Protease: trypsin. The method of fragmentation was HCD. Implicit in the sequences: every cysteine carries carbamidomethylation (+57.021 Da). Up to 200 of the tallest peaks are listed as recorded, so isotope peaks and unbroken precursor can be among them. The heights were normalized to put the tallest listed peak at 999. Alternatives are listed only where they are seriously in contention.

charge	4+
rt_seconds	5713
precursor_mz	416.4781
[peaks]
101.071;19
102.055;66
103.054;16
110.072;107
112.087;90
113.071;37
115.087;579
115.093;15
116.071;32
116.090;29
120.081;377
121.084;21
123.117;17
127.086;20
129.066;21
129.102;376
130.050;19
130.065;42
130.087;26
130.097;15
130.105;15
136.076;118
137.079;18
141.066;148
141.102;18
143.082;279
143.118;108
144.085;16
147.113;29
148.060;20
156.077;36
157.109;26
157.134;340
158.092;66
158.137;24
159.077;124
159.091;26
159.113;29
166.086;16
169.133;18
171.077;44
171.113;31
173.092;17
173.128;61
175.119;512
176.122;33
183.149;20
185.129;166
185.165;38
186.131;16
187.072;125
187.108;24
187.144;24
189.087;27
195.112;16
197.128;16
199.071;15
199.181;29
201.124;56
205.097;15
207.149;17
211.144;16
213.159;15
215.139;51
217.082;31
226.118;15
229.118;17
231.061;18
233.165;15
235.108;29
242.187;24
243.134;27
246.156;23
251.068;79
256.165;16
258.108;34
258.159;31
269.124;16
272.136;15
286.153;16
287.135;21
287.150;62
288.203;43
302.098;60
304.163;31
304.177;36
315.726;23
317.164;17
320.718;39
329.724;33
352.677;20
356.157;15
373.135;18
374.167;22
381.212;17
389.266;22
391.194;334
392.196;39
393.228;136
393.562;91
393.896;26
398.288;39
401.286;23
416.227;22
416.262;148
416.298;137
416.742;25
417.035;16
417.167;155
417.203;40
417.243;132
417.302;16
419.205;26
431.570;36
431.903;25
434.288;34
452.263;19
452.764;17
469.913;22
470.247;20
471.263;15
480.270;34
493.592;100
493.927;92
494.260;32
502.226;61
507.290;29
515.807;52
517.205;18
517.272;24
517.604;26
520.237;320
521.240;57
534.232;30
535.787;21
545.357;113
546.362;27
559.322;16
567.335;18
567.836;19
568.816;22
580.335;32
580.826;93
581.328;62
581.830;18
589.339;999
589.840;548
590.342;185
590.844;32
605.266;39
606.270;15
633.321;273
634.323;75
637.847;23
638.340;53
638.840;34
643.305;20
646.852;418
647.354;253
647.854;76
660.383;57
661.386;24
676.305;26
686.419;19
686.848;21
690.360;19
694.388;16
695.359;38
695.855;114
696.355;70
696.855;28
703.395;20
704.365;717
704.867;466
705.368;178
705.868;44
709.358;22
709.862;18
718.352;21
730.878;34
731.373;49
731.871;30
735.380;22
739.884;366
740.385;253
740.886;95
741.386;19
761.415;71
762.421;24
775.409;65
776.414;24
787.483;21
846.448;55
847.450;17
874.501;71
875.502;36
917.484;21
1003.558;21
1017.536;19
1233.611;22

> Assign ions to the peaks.
175.119,y1 +R
304.163,y2 +E
391.194,y3 +S
520.237,y4 +E
633.321,y5 +L
317.164,y5(2+)
761.415,y6 +K
381.212,y6(2+)
874.501,y7 +I
515.807,y8(2+) +R
589.339,y9(2+) +F
393.228,y9(3+)
646.852,y10(2+) +D
431.570,y10(3+)
704.365,y11(2+) +D
469.913,y11(3+)
739.884,y12(2+) +A
493.592,y12(3+)
775.409,y13(2+) +A
517.272,y13(3+)
185.129,b2 +LA
256.165,b3 +A
157.109,y1-18
158.092,y1-17
286.153,y2-18
287.135,y2-17
374.167,y3-17
502.226,y4-18
507.290,y8-17(2+)
580.335,y9-18(2+)
580.826,y9-17(2+)
637.847,y10-18(2+)
638.340,y10-17(2+)
695.359,y11-18(2+)
695.855,y11-17(2+)
730.878,y12-18(2+)
731.373,y12-17(2+)
157.134,a2
115.087,internal AA-28
143.082,internal AA
159.077,internal AD-28
187.072,internal AD
189.087,internal ES-28
199.071,internal ES-18
215.139,internal LE-28
217.082,internal ES
231.061,internal DD
242.187,internal IK
243.134,internal LE
258.108,internal AAD
302.098,internal ADD
304.177,internal FR
373.135,internal AADD
398.288,internal RIK
419.205,internal DFR
534.232,internal DDFR
545.357,internal FRIK
102.055,imm E
112.087,imm R-17
120.081,imm F
116.090,internal AA-28 isotope
121.084,imm F isotope
144.085,internal AA isotope
158.137,a2 isotope
176.122,y1 isotope
186.131,b2 isotope
392.196,y3 isotope
393.562,y9(3+) isotope
393.896,y9(3+) 2nd isotope
431.903,y10(3+) isotope
470.247,y11(3+) isotope
493.927,y12(3+) isotope
494.260,y12(3+) 2nd isotope
517.604,y13(3+) isotope
521.240,y4 isotope
546.362,internal FRIK isotope
581.328,y9-17(2+) isotope
581.830,y9-17(2+) 2nd isotope
589.840,y9(2+) isotope
590.342,y9(2+) 2nd isotope
590.844,y9(2+) 3rd isotope
634.323,y5 isotope
638.840,y10-17(2+) isotope
647.354,y10(2+) isotope
647.854,y10(2+) 2nd isotope
696.355,y11-17(2+) isotope
696.855,y11-17(2+) 2nd isotope
704.867,y11(2+) isotope
705.368,y11(2+) 2nd isotope
705.868,y11(2+) 3rd isotope
731.871,y12-17(2+) isotope
740.385,y12(2+) isotope
740.886,y12(2+) 2nd isotope
741.386,y12(2+) 3rd isotope
762.421,y6 isotope
875.502,y7 isotope

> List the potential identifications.
LAADDFRIKLESER, 0.99

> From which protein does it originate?
Keratin, type I cuticular Ha7 (KRT37, O76014), residues 184 to 197 (shared; other genes: 1).

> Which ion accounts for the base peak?
That's y9(2+) at m/z 589.339, in other words the last 9 residues (FRIKLESER), charge 2+.